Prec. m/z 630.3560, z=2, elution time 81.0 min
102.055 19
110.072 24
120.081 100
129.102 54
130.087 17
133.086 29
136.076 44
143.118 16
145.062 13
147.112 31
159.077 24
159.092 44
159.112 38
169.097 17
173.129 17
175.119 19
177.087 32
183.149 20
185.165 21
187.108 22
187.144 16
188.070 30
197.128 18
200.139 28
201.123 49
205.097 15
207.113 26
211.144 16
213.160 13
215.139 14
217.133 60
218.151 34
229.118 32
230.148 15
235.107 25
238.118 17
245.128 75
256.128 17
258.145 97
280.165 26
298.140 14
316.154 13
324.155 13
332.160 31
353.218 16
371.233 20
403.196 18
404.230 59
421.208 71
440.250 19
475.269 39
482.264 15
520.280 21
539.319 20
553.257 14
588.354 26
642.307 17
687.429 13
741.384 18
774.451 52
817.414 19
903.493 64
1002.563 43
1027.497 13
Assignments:
  147.112 y1 +K
  218.151 y2 +A
  404.230 y3 +W
  475.269 y4 +A
  588.354 y5 +L
  687.429 y6 +V
  774.451 y7 +S
  903.493 y8 +E
  1002.563 y9 +V
  145.062 b2 +SG
  258.145 b3 +I
  129.102 y1-H2O
  130.087 y1-NH3
  200.139 y2-H2O
  201.123 y2-NH3
  230.148 a3
  102.055 E immonium
  159.092 W immonium
Top candidate: SGIVESVLAWAK (almost certain, 99%)
Mods: none; Calculated monoisotopic mass: 1258.6921 Da; Error: +4.2 ppm; Bonds covered: 10 of 11; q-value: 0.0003; Source protein: DNA topoisomerase 2 (Top2, P15348); Protein's organism: Drosophila melanogaster; Neutral mass: 1258.697 Da; Stretches of unproven order: S1-G2

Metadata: The biological material was derived from Drosophila melanogaster. The protease used was trypsin. MS/MS on Q Exactive, fragmentation by HCD.